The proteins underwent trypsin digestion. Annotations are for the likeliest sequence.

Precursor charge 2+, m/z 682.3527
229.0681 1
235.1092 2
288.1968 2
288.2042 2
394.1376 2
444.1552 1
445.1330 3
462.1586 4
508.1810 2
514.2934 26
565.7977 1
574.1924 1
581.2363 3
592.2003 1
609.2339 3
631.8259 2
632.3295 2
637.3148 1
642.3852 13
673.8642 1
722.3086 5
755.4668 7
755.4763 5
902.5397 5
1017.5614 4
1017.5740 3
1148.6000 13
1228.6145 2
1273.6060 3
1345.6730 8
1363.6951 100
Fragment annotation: y2 288.2042, MDF internal 394.1376, b4-H2O 444.1552, b4-NH3 445.1330, b4 462.1586, NMDF internal 508.1810, y4 514.2934, y9-H2O^2 565.7977, a5 581.2363, b5-NH3 592.2003, b5 609.2339, y10^2 631.8259, y10^2 isotope 632.3295, y5 642.3852, b6 722.3086, y6 755.4763, y7 902.5397, y8 1017.5740, y9 1148.6000, precursor 1363.6951
Candidate peptides: {"TNMDFLKPEIR": 0.99}
Molecular formula: C60H98N16O18S
Theoretical neutral mass: 1362.6966 Da
Cleavages seen: 8 of 10
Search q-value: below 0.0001
Stretches of unproven order: P8-E9, I10-R11